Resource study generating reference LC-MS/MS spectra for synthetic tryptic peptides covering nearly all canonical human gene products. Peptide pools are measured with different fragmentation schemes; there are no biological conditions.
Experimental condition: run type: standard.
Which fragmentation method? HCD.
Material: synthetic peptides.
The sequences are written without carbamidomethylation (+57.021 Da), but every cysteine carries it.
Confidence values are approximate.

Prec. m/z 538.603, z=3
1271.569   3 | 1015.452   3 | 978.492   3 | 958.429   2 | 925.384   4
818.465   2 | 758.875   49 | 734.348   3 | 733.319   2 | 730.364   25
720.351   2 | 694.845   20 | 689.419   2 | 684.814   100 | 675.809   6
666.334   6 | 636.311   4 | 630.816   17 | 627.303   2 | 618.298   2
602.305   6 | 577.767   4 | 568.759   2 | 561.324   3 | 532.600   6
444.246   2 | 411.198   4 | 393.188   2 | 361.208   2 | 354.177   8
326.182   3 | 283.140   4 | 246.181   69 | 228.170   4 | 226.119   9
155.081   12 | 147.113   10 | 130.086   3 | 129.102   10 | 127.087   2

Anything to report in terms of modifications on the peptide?
No, there is none to report.

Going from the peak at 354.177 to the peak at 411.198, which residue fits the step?
Peak-to-peak difference 57.021; matches glycine (G), residue mass 57.021.

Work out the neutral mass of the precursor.
The calculation (m/z − 1.00728) × 3 returns 1612.787 Da.

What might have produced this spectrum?
PGAGAGPQCEKTVDVK, probability 99%

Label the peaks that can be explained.
a2 (127.087), y1-H2O (129.102), y1-NH3 (130.086), y1 (147.113), b2 (155.081), b3 (226.119), y2-H2O (228.170), y2 (246.181), b4 (283.140), a5 (326.182), b5 (354.177), y3 (361.208), b6-H2O (393.188), b6 (411.198), int. KTVD (444.246), p-H2O^3 (532.600), y5 (561.324), b12-H2O^2 (568.759), b12^2 (577.767), y10^2 (602.305), b8-H2O (618.298), b13^2 (627.303), y11^2 (630.816), b8 (636.311), y12^2 (666.334), b14-H2O^2 (675.809), b14^2 (684.814), y6 (689.419), y13^2 (694.845), y14^2 (730.364), b15^2 (734.348), y15^2 (758.875), y7 (818.465), b10 (925.384), y8 (978.492)

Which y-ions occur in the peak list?
y1, y2, y3, y5, y6, y7, y8, y10, y11, y12, y13, y14 and y15.

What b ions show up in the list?
b2, b3, b4, b5, b6, b8, b10, b12, b13, b14 and b15.

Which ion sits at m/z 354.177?
m/z 354.177 = b5; the first 5 residues (PGAGA), charge 1+.

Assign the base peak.
The ion b14^2 accounts for m/z 684.814: the first 14 residues (PGAGAGPQCEKTVD), charge 2+.